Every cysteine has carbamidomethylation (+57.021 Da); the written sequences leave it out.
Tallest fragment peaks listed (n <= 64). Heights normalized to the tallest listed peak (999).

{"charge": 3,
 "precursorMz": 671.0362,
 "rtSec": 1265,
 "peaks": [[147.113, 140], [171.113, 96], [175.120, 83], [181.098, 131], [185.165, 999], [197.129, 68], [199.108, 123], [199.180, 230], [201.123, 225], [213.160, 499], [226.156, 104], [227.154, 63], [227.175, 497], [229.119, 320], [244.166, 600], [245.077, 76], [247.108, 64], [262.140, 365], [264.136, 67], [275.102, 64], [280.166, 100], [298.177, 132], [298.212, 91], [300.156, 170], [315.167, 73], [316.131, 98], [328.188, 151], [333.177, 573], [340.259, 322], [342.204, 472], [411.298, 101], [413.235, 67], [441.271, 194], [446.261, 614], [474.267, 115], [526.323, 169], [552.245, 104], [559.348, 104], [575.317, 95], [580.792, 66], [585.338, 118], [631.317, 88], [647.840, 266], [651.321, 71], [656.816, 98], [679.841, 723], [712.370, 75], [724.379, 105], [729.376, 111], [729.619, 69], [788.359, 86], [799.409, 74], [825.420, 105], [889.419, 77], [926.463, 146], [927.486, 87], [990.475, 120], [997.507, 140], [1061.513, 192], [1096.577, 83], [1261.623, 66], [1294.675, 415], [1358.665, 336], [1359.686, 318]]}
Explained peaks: 175.120 (y1 +R), 552.245 (y4 +TEM[Oxidation]), 651.321 (y5 +V), 889.419 (y7 +TH), 990.475 (y8 +T), 1061.513 (y9 +A), 580.792 (y10++ +V), 1261.623 (y11 +T), 631.317 (y11++), 1358.665 (y12 +P), 679.841 (y12++), 729.376 (y13++ +V), 213.160 (b2 +LV), 441.271 (b4 +LD), 724.379 (y6-CH4SO), 825.420 (y7-CH4SO), 997.507 (y9-CH4SO), 1096.577 (y10-CH4SO), 1294.675 (y12-CH4SO), 647.840 (y12-CH4SO++), 185.165 (a2), 280.166 (int VPT-H2O), 298.177 (int VPT), 328.188 (int VLD), 342.204 (int LDI)
Leading candidate: LVLDIVPTVATTHVTEM[Oxidation]R
Chance of being right: 0.99
Close rivals: -
Calculated mass: 2010.0820 Da
Precursor error: +2.4 ppm
Share of listed intensity explained: 45%
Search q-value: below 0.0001
Precursor neutral mass: 2010.087 Da

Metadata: Protein digestion was performed with trypsin. Note that fragmentation was by HCD.